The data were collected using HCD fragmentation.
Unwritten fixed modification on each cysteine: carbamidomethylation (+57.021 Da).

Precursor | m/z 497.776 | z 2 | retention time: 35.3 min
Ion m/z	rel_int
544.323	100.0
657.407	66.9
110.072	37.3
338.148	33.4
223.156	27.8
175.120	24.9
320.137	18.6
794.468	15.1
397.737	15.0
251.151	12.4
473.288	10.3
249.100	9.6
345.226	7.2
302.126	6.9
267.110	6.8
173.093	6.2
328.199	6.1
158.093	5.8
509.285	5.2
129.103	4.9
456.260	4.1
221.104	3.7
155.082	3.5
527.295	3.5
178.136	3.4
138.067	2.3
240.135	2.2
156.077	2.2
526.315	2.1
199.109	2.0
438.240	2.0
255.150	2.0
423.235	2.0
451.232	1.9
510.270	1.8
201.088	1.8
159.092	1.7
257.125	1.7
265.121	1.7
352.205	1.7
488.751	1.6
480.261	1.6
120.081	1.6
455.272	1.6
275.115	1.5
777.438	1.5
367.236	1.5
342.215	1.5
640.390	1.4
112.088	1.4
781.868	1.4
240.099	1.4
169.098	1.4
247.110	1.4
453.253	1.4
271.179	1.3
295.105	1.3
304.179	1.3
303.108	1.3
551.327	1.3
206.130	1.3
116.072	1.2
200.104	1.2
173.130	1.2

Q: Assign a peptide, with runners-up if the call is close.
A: AEHIAQGLR
Certainty: firm, 99%
Alternatives: none

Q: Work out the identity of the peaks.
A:
544.32,y5
657.41,y6
110.07,imm(H)
338.15,b3
223.16,internal HI-CO
175.12,y1
320.14,b3-H2O
794.47,y7
397.74,y7++
251.15,internal HI
473.29,y4
249.10,internal EH-H2O
345.23,y3
267.11,internal EH
173.09,a2
328.20,y3-NH3
158.09,y1-NH3
456.26,y4-NH3
527.30,y5-NH3
423.24,a4
451.23,b4
201.09,b2
257.13,internal AQG
455.27,y4-H2O
777.44,y7-NH3
112.09,imm(R-NH3)
453.25,y8-H2O++
271.18,y2-NH3
200.10,internal AQ